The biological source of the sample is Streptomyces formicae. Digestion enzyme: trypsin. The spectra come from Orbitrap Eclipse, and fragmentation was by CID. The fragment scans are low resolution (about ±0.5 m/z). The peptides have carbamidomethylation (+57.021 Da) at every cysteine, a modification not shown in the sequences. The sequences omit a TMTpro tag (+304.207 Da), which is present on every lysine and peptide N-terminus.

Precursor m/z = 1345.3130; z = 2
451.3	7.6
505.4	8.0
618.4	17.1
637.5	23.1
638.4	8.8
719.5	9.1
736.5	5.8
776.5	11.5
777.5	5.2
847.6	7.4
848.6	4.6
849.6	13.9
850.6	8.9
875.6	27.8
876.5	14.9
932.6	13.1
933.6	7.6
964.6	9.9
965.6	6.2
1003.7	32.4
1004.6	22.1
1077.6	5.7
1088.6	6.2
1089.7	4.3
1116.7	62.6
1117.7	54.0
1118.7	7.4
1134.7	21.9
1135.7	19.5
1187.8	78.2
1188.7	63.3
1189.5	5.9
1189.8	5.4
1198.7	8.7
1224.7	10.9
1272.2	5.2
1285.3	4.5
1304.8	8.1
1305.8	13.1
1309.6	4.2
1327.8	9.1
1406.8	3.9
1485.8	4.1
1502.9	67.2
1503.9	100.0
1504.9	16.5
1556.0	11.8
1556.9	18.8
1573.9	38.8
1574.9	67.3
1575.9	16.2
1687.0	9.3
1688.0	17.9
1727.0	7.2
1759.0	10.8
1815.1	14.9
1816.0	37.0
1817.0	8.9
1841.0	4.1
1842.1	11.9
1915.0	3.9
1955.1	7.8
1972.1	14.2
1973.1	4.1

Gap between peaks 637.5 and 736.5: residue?
The spacing of 99.0 matches valine (V), whose residue mass is 99.1.

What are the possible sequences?
TVITGVGAIAPTGIGIDLVWK
P(correct): 99%

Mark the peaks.
y1 = 451.3, y2 = 637.5, y3 = 736.5, y4 = 849.6, y5 = 964.6, y6 = 1077.6, y7 = 1134.7, y9 = 1304.8, y11 = 1502.9, y12 = 1573.9, y13 = 1687.0, y15 = 1815.1, b2 = 505.4, b3 = 618.4, b4 = 719.5, b5 = 776.5, b6 = 875.6, b7 = 932.6, b8 = 1003.7, b9 = 1116.7, b10 = 1187.8, b14 = 1556.0, b17 = 1841.0, y11-NH3 = 1485.8, y12-NH3 = 1556.9, a6 = 847.6, a9 = 1088.6, y2 M+1 = 638.4, b5 M+1 = 777.5, y4 M+1 = 850.6, b6 M+1 = 876.5, b7 M+1 = 933.6, y5 M+1 = 965.6, b8 M+1 = 1004.6, b9 M+1 = 1117.7, y7 M+1 = 1135.7, b10 M+1 = 1188.7

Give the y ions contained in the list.
y1, y2, y3, y4, y5, y6, y7, y9, y11, y12, y13 and y15.